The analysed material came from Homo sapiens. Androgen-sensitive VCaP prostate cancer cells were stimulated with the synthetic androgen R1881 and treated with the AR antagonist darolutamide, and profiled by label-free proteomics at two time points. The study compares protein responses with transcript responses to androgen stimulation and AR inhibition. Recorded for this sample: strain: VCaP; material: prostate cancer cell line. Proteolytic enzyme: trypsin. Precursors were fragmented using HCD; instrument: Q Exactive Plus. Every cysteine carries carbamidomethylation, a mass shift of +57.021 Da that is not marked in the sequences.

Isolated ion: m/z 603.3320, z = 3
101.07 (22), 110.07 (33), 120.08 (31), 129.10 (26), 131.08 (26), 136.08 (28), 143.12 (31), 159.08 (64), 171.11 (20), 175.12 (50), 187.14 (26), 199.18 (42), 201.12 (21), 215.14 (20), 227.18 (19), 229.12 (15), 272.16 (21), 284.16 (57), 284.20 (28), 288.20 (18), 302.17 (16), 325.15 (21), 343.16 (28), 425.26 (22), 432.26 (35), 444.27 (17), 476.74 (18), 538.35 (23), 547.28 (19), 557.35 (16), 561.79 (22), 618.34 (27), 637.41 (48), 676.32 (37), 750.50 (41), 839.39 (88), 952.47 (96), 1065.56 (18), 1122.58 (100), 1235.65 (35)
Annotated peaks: 131.08 a(2) | 136.08 immonium Y | 143.12 internal GL-CO | 159.08 b(2) | 171.11 internal GL | 175.12 y(1) | 187.14 internal TL-CO | 199.18 internal LL-CO | 201.12 internal LS | 215.14 internal TL | 227.18 internal LL | 272.16 b(3) | 284.16 internal LST-H2O | 284.20 internal LLG | 302.17 internal LST | 432.26 y(3) | 476.74 y(7)++ | 547.28 y(4) | 561.79 y(9)++ | 618.34 y(10)++ | 676.32 y(5) | 839.39 y(6) | 952.47 y(7) | 1065.56 y(8) | 1122.58 y(9) | 1235.65 y(10)
Call: TGLSTLLGILYEDKER (99%)
Mods: none | Calculated monoisotopic mass: 1806.9727 Da | Precursor error: +0.8 ppm | Bond coverage: 11 of 15 | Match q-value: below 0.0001 | Protein: Protein unc-93 homolog B1 (UNC93B1, Q9H1C4) | Location: 451-466 | Taxon: Homo sapiens | Observed mass: 1806.974 Da